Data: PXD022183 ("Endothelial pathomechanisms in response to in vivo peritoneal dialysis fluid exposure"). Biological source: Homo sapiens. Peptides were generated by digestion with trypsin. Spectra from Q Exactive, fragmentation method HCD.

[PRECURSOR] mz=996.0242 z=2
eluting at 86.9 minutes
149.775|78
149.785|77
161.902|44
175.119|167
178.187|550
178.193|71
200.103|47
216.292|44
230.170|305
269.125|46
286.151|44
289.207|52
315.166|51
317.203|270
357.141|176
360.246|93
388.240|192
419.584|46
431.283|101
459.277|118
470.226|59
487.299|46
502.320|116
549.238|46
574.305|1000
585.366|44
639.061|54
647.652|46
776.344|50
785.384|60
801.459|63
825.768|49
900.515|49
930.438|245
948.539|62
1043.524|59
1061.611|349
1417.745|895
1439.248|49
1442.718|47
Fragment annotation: 175.12 [y_1+], 487.30 [y_4+], 801.46 [y_7+], 1061.61 [y_9+], 1417.75 [y_13+], 317.20 [b_1+], 388.24 [b_2+], 459.28 [b_3+], 574.31 [b_4+], 930.44 [b_8+], 1043.52 [b_9+], 286.15 [y_2-NH3+], 289.21 [a_1+], 360.25 [a_2+], 431.28 [a_3+], 200.10 [internal QA], 315.17 [internal SVQ], 357.14 [internal DPGS], 470.23 [internal PGSDL], 230.17 [tag ion]
Peptide: [+229.1629]-SAADPGSDLFSVQALQR 0.99
Chemical formula: C83[13C]4H140N23[15N]O29
Calculated mass: 1990.0323 Da
Explained intensity: 73%
From protein: Spectrin alpha chain, erythrocytic 1 (SPTA1, P02549)
Taxon: Homo sapiens
Precursor neutral mass: 1990.034 Da
Peptide ends: one end was not made by the enzyme
Residues the ladder does not order: P5-D8, S11-Q13, A14-Q16